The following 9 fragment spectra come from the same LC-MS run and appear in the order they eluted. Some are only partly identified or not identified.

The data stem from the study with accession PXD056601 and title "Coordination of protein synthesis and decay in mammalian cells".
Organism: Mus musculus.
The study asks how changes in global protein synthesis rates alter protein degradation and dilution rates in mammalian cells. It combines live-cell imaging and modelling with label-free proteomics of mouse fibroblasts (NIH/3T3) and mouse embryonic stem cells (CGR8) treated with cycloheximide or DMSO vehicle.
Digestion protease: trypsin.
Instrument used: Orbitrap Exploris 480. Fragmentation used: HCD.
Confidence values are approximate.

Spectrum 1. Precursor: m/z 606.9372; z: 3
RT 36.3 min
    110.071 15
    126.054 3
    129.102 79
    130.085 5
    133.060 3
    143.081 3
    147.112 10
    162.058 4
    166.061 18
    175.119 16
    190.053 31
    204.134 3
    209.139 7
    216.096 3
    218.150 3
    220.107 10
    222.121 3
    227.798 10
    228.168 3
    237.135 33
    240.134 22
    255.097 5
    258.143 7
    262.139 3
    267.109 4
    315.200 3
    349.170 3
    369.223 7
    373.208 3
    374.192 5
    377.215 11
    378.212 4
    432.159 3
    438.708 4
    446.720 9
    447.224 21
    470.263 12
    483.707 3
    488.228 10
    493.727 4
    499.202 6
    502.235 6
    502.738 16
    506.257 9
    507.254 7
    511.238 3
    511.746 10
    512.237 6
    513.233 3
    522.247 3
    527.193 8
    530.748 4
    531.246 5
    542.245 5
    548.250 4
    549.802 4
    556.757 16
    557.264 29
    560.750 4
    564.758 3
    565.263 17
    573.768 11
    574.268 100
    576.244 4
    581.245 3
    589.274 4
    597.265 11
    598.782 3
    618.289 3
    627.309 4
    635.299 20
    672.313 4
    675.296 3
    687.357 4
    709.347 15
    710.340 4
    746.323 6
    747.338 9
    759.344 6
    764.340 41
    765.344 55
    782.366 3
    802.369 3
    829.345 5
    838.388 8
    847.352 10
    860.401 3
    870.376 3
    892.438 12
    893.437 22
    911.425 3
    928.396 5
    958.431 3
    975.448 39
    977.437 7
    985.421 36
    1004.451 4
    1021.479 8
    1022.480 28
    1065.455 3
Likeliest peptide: NTEKDSAADQSDSPPEK
Certainty: highly likely
Share of listed intensity explained: 16%; Protein: Opioid growth factor receptor-like protein 1 (Ogfrl1, Q8VE52)
Peak annotations:
147.11,y1
373.21,y3
470.26,y4
672.31,y6
759.34,y7
802.37,y15^2+
216.10,b2
675.30,b6
746.32,b7
129.10,y1-H2O
130.09,y1-NH3
258.14,y2-H2O
870.38,y8-NH3
985.42,y9-NH3

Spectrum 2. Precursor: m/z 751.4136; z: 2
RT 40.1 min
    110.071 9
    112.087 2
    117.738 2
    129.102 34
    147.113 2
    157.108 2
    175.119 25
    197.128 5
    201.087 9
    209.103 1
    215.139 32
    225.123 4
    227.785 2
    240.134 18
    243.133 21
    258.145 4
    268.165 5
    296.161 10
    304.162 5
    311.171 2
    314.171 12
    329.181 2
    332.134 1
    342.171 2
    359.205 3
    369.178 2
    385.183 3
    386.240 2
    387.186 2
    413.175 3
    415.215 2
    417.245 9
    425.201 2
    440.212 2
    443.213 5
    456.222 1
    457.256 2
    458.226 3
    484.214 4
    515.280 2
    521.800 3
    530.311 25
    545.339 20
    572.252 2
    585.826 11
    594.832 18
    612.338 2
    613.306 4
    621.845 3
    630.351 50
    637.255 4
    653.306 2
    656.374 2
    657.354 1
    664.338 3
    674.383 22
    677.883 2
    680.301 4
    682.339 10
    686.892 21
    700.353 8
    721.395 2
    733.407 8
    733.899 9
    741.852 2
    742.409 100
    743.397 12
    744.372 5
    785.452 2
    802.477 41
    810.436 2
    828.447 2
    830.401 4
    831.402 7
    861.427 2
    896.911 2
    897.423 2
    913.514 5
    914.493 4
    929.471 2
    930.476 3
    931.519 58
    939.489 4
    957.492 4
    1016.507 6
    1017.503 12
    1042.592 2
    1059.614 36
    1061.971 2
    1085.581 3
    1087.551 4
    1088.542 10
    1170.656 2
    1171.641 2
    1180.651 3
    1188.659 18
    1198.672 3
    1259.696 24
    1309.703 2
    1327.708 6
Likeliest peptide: unidentified

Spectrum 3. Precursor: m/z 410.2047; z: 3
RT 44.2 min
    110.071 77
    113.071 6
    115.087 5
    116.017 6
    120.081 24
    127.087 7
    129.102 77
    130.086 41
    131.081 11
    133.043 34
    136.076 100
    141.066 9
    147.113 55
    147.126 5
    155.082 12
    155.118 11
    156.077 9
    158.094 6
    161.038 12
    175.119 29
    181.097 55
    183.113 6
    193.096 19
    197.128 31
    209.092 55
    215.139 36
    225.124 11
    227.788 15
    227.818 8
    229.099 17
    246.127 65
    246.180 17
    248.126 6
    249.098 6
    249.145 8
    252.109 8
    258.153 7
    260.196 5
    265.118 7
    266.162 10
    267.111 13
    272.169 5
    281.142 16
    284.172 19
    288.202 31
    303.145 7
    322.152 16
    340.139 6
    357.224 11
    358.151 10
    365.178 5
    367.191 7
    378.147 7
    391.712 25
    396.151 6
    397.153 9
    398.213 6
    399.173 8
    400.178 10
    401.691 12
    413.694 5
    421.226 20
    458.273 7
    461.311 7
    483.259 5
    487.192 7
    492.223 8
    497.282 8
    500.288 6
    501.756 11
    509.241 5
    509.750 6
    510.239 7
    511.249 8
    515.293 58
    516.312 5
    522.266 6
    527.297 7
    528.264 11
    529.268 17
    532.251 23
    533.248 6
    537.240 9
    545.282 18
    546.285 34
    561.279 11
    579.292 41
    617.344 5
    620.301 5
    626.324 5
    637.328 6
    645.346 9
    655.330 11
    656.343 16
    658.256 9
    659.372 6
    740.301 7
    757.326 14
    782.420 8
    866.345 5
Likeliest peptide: EPGYHENGVVK
Certainty: almost certain
Share of listed intensity explained: 32%; Protein: Translocating chain-associated membrane protein 2 (Tram2, Q924Z5)
Peak annotations:
147.11,y1
246.18,y2
516.31,y5
645.35,y6
782.42,y7
391.71,y7^2+
501.76,y9^2+
367.19,y10^3+
492.22,b9^2+
129.10,y1-H2O
130.09,y1-NH3
209.09,b2-H2O
866.35,b8-H2O
358.15,internal GYH
487.19,internal GYHE
110.07,H immonium
136.08,Y immonium

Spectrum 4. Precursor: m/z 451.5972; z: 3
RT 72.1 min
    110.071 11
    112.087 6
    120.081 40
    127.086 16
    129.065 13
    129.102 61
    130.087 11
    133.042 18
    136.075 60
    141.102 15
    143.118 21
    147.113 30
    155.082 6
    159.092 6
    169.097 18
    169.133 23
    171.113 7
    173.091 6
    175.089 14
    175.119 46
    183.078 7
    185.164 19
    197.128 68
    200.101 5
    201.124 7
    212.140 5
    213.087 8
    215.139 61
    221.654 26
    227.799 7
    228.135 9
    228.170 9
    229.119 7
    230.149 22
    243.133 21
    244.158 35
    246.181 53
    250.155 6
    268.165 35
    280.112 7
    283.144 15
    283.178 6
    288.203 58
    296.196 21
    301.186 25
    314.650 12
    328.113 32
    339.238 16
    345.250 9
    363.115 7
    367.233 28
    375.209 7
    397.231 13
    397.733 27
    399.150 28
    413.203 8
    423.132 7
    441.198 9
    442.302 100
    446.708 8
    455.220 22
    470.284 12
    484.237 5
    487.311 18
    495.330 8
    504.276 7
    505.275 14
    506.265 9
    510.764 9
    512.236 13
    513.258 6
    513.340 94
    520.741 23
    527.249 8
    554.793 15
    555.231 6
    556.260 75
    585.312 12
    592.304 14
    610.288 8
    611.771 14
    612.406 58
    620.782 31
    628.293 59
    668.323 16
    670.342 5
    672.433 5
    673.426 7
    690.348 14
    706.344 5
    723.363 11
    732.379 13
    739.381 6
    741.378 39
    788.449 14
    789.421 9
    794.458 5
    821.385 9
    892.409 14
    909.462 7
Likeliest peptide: TKAPDDLVAPVVK
Certainty: almost certain
Share of listed intensity explained: 40%; Protein: U4/U6 small nuclear ribonucleoprotein Prp4 (Prpf4, Q9DAW6)
Peak annotations:
147.11,y1
246.18,y2
345.25,y3
442.30,y4
221.65,y4^2+
513.34,y5
612.41,y6
230.15,b2
301.19,b3
628.29,b6
314.65,b6^2+
741.38,b7
129.10,y1-H2O
130.09,y1-NH3
228.17,y2-H2O
212.14,b2-H2O
283.18,b3-H2O
610.29,b6-H2O
723.36,b7-H2O
268.17,internal VAP
296.20,internal PVV
328.11,internal PDD
367.23,internal VAPV
399.15,internal APDD
441.20,internal PDDL

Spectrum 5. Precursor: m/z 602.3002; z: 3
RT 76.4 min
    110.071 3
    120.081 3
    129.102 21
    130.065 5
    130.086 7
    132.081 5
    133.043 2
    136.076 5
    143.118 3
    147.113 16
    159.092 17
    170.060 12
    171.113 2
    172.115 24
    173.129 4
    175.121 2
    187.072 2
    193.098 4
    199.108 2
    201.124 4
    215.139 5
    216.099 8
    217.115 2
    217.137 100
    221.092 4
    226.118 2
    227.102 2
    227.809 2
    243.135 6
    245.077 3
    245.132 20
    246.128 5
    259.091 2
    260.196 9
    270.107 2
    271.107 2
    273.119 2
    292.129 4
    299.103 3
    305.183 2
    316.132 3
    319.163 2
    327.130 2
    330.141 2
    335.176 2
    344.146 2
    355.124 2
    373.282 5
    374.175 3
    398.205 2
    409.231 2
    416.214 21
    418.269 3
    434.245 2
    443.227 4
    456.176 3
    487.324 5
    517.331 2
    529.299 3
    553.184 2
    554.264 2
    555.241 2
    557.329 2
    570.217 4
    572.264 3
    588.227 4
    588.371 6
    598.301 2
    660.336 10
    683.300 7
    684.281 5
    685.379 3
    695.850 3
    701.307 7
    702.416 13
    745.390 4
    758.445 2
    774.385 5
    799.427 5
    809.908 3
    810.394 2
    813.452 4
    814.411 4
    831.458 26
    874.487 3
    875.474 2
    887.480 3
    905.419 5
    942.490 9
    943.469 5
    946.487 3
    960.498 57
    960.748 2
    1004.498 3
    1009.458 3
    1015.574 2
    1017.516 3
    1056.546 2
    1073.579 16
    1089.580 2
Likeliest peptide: WEVDEMKETKLPGDK
Certainty: highly likely
Share of listed intensity explained: 17%; Protein: Calnexin (Canx, P35564)
Peak annotations:
147.11,y1
319.16,y3
416.21,y4
529.30,y5
758.45,y7
887.48,y8
1015.57,y9
695.85,y12^2+
745.39,y13^2+
809.91,y14^2+
316.13,b2
129.10,y1-H2O
130.09,y1-NH3
398.21,y4-H2O
159.09,W immonium
Probable second peptide in the scan: MLEENTNILK (2+), giving b2 245.13, y2 260.20, y3 373.28, b3 374.18, y4 487.32, y5 588.37, y6 702.42, y7 831.46, y8 960.50

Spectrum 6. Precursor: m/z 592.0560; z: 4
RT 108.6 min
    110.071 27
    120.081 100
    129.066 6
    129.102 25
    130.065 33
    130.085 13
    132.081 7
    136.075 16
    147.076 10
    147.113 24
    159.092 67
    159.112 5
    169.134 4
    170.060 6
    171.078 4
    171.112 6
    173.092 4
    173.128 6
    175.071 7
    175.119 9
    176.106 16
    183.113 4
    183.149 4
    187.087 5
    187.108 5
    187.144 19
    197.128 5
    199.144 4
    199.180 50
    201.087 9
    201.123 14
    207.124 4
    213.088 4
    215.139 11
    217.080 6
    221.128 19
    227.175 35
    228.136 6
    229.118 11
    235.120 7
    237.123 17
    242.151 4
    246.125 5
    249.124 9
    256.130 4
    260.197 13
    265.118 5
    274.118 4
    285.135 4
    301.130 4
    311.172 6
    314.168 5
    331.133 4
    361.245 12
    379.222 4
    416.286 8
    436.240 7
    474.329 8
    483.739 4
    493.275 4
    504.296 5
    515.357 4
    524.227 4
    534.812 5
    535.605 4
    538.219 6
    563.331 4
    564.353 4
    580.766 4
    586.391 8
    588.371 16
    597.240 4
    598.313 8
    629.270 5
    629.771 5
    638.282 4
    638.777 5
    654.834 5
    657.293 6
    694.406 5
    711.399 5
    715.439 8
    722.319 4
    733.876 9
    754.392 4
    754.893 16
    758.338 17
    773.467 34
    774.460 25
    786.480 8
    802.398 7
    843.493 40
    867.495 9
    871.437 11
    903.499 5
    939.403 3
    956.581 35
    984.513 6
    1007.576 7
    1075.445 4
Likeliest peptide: SSVEVLFHSQDEPHPLQFLR
Certainty: highly likely
Share of listed intensity explained: 20%; Protein: Elongator complex protein 6 (Elp6, Q8BK75)
Peak annotations:
175.12,y1
563.33,y4
773.47,y6
1007.58,y8
504.30,y8^2+
733.88,y12^2+
802.40,y13^2+
175.07,b2
256.13,b3-H2O
147.08,a2
110.07,H immonium
120.08,F immonium
Probable second peptide in the scan: LLLGAEAVGLVK (2+), giving y1 147.11, b2 227.18, y4 416.29, y5 515.36, y6 586.39, y7 715.44, y9 843.49, y10 956.58

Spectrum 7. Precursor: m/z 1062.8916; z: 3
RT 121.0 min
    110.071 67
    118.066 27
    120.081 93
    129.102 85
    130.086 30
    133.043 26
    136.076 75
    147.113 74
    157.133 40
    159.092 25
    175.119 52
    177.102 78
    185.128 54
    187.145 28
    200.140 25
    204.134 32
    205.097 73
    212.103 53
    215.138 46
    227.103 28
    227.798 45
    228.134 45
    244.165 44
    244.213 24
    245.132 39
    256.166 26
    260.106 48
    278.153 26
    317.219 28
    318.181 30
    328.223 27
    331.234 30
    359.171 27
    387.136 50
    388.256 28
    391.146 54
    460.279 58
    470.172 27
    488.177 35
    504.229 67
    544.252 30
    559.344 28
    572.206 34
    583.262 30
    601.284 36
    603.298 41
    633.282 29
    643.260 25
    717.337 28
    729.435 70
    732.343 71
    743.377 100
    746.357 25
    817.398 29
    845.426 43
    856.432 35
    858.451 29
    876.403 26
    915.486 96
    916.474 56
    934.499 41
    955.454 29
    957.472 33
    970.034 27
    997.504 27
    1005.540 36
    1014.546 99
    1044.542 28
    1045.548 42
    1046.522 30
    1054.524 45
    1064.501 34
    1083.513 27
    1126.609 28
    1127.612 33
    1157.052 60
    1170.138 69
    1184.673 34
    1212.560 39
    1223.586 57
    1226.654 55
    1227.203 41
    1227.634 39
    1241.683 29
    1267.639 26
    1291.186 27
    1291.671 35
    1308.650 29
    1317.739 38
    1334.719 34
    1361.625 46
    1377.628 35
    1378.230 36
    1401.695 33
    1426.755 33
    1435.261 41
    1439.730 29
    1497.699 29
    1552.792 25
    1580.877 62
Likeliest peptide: GFLNSSELSELAAGPDREGSLKDQLALAIGK
Certainty: almost certain
Share of listed intensity explained: 25%; Protein: Elongation factor Ts, mitochondrial (Tsfm, Q9CZR8)
Peak annotations:
147.11,y1
204.13,y2
317.22,y3
388.26,y4
934.50,y18^2+
970.03,y19^2+
1005.54,y20^2+
1126.61,y22^2+
1170.14,y23^2+
1226.65,y24^2+
1291.19,y25^2+
1334.72,y26^2+
1378.23,y27^2+
1435.26,y28^2+
205.10,b2
318.18,b3
1064.50,b10
129.10,y1-H2O
130.09,y1-NH3
1426.76,y28-NH3^2+
177.10,a2
256.17,internal LAA
120.08,F immonium

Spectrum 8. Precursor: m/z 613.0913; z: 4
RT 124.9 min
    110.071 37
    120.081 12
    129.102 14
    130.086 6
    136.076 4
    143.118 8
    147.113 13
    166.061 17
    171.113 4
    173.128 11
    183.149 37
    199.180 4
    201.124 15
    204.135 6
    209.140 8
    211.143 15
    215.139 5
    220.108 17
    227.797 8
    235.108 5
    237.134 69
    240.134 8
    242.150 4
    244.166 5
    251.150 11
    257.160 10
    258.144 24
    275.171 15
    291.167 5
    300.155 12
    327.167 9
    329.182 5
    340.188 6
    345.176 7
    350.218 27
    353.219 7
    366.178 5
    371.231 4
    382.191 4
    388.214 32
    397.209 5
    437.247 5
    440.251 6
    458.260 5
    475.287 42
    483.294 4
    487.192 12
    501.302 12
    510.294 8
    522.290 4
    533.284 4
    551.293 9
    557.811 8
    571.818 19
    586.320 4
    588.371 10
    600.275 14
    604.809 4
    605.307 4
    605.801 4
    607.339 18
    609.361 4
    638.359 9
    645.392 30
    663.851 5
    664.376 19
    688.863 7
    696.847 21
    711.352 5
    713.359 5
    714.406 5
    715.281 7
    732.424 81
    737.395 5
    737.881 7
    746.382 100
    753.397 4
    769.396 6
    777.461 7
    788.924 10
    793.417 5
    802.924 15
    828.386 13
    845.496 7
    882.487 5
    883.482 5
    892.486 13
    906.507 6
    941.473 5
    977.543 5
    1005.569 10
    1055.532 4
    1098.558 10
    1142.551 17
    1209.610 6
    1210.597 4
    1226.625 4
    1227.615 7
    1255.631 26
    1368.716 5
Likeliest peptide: VHLSNILDLHAYDILSGISLQK
Certainty: almost certain
Share of listed intensity explained: 58%; Protein: Zinc-regulated GTPase metalloprotein activator 1 (Zng1, Q8VEH6)
Peak annotations:
147.11,y1
275.17,y2
475.29,y4
588.37,y5
645.39,y6
732.42,y7
237.13,b2
350.22,b3
437.25,b4
551.29,b5
664.38,b6
777.46,b7
892.49,b8
1005.57,b9
571.82,b10^2+
607.34,b11^2+
688.86,b12^2+
746.38,b13^2+
802.92,b14^2+
129.10,y1-H2O
130.09,y1-NH3
257.16,y2-H2O
258.14,y2-NH3
371.23,y3-NH3
458.26,y4-NH3
533.28,b5-H2O
209.14,a2
143.12,internal GI-CO
171.11,internal GI
173.13,internal LS-CO
201.12,internal LS
235.11,internal AY
242.15,internal LQ
251.15,internal HL
329.18,internal SLQ
345.18,internal SGIS
366.18,internal DLH
487.19,internal HAYD
110.07,H immonium
136.08,Y immonium

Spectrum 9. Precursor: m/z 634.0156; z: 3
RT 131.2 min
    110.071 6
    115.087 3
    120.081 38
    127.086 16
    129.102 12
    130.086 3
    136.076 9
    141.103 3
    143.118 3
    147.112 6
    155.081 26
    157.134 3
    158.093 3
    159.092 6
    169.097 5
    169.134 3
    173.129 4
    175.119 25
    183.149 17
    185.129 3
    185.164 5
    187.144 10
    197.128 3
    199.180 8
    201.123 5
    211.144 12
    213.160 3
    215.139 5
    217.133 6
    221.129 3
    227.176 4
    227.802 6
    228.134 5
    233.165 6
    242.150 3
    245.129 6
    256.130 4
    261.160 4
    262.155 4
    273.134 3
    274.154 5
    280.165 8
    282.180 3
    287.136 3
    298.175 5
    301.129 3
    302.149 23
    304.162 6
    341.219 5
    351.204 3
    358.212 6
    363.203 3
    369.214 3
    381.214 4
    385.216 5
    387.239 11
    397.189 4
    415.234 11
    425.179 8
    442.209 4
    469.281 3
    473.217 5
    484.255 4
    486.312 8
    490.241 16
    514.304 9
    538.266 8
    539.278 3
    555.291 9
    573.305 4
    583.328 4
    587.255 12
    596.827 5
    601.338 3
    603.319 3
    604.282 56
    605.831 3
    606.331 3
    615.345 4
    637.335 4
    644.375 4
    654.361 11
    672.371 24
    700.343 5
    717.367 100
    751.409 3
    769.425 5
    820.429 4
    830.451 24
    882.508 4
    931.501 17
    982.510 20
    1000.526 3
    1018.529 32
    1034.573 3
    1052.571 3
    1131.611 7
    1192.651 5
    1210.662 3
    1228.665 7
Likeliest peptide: GPFLVSAPLSTIINWER
Certainty: almost certain
Share of listed intensity explained: 79%
Peak annotations:
175.12,y1
304.16,y2
490.24,y3
604.28,y4
717.37,y5
830.45,y6
931.50,y7
1018.53,y8
1131.61,y9
1228.67,y10
155.08,b2
302.15,b3
415.23,b4
514.30,b5
601.34,b6
672.37,b7
769.43,b8
882.51,b9
158.09,y1-NH3
287.14,y2-NH3
473.22,y3-NH3
587.26,y4-NH3
700.34,y5-NH3
1000.53,y8-H2O
1210.66,y10-H2O
605.83,y10-H2O^2+
583.33,b6-H2O
654.36,b7-H2O
751.41,b8-H2O
1052.57,b11-H2O
127.09,a2
274.15,a3
387.24,a4
644.38,a7
141.10,internal AP-CO
169.10,internal AP
173.13,internal LS-CO
183.15,internal PL-CO
185.16,internal LV-CO
187.14,internal TI-CO
197.13,internal TI-H2O
199.18,internal II-CO
201.12,internal LS
211.14,internal PL
213.16,internal LV
215.14,internal TI
217.13,internal PF-CO
227.18,internal II
228.13,internal IN
233.17,internal FL-CO
245.13,internal PF
256.13,internal SAP
261.16,internal FL
273.13,internal NW-CO
280.17,internal PLS-H2O
282.18,internal APL
298.18,internal PLS
301.13,internal NW
341.22,internal IIN
358.21,internal PFL
369.21,internal SAPL
120.08,F immonium
159.09,W immonium
606.33,y10-H2O^2+ iso1